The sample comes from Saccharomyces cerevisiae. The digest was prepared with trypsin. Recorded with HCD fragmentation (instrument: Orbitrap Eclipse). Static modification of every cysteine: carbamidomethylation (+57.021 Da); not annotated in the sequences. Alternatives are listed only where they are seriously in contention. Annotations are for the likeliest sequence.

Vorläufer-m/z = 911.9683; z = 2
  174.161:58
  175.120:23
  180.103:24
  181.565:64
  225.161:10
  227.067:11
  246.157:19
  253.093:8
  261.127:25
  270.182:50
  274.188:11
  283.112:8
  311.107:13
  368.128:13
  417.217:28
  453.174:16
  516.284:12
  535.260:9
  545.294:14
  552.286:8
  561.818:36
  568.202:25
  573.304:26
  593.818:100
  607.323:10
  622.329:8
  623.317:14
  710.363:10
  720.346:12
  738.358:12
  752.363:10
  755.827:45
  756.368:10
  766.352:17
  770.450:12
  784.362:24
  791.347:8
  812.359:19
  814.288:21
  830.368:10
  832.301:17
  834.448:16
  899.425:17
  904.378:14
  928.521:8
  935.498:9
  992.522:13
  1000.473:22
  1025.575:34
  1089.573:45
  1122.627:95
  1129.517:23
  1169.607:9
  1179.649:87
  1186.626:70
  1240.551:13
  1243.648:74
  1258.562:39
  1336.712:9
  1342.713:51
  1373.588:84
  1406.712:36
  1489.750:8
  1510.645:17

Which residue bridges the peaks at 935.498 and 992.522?
Peak-to-peak difference 57.024; matches glycine (G), residue mass 57.021.

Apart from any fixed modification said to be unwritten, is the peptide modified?
Yes, the peptide carries oxidation on M4, acetylation on K12 and oxidation on M15.

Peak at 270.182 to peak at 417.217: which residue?
Gap: 147.035 | Match: methionine (M) with oxidation | Residue mass: 147.035

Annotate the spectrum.
175.120 y1, 246.157 y2, 607.323 y5, 834.448 y7, 935.498 y8, 992.522 y9, 1089.573 y10, 545.294 y10++, 1186.626 y11, 593.818 y11++, 1243.648 y12, 622.329 y12++, 1406.712 y13, 270.182 b3, 417.217 b4, 770.450 y7-CH4SO, 928.521 y9-CH4SO, 1025.575 y10-CH4SO, 1122.627 y11-CH4SO, 1169.607 y11-NH3, 561.818 y11-CH4SO++, 1179.649 y12-CH4SO, 1342.713 y13-CH4SO, 1489.750 y14-CH4SO, 516.284 b5-CH4SO, 573.304 b6-CH4SO, 368.128 internal-M[+15.9949]YG

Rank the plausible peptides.
#1 GVLM[+15.9949]YGPPGTGK[+42.0106]TLM[+15.9949]AR, probability 99%

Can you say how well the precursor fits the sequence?
Calculation gives m/z 911.9631, hence an error of +5.7 ppm.

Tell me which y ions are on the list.
y1, y2, y5, y7, y8, y9, y10, y11, y12 and y13.

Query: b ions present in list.
b3 and b4.

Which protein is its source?
Cell division control protein 48 (CDC48, P25694), residues 250 to 266.